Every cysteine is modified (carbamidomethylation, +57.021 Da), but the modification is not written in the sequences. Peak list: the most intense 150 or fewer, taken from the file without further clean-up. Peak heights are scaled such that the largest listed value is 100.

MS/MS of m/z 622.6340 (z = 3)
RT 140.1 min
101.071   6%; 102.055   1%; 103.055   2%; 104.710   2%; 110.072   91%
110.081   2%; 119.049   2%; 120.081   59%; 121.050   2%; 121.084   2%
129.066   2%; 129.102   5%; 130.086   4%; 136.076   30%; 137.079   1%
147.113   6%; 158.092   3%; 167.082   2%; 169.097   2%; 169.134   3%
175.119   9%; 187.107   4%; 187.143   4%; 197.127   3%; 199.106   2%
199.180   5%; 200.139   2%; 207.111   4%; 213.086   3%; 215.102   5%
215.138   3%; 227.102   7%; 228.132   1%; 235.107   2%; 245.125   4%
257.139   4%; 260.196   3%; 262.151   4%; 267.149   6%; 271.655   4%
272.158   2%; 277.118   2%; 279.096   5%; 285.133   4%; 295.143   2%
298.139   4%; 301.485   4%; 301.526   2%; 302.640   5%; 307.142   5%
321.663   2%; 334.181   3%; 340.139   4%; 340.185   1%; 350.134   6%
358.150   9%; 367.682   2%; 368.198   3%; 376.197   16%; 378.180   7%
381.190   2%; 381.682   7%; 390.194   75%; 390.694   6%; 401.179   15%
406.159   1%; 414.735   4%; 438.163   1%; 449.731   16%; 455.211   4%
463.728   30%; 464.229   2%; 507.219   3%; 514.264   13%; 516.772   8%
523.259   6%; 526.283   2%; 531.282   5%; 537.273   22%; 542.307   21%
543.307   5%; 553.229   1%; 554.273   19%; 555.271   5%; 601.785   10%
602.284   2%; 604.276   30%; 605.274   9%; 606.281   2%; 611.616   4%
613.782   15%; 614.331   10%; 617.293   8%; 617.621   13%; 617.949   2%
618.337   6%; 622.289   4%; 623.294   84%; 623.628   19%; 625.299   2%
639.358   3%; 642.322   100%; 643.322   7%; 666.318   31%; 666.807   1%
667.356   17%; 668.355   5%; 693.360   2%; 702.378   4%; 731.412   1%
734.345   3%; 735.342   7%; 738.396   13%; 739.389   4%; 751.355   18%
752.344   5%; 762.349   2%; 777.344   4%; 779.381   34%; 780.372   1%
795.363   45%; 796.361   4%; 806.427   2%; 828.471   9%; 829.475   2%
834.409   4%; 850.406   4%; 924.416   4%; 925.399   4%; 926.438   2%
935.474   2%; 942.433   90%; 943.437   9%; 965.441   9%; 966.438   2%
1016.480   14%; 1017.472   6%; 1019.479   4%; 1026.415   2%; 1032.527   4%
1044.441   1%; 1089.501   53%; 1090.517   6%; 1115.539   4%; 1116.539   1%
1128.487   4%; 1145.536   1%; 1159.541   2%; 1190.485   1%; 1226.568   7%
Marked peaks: 102.055: imm E, 110.072: imm H, 120.081: imm F, 121.084: imm F isotope, 129.102: y1-H2O, 130.086: y1-NH3, 136.076: imm Y, 137.079: imm Y isotope, 147.113: y1, 298.139: int PEA, 302.640: y5 2+, 307.142: y2, 334.181: b6 2+, 340.139: b3-H2O, 350.134: int AYD, 358.150: b3, 378.180: y3, 455.211: b4, 507.219: y4, 554.273: b5, 555.271: b5 isotope, 604.276: y5, 605.274: y5 isotope, 606.281: y5 2nd isotope, 639.358: a6, 667.356: b6, 668.355: b6 isotope, 738.396: b7, 751.355: y6, 780.372: b14 2+, 850.406: y7, 965.441: y8, 966.438: y8 isotope, 1016.480: b9, 1115.539: b10, 1116.539: b10 isotope, 1128.487: y9
Match: HGYPVIAYDVFPEACK, probability 0.99
Molecular formula: C87H124N20O24S | Calculated mass: 1864.8818 Da | Error: -0.9 ppm | Explained intensity: 28% | Bonds covered: 13 of 15 | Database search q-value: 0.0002 | Taxon: Gallus gallus
Probably mixed in: REDIQHFFEEFQSR (3+, m/z 623.30): 175.119: y1, 262.151: y2, 401.179: b3, 514.264: b4, 537.273: y4, 642.322: b5, 666.318: y5, 779.381: b6, 795.363: y6, 942.433: y7, 1089.501: y8

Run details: Recorded for this sample: organism: Gallus gallus; fraction: high-pH fraction 7. Proteins were subjected to digestion with trypsin. Setup: Q Exactive, HCD.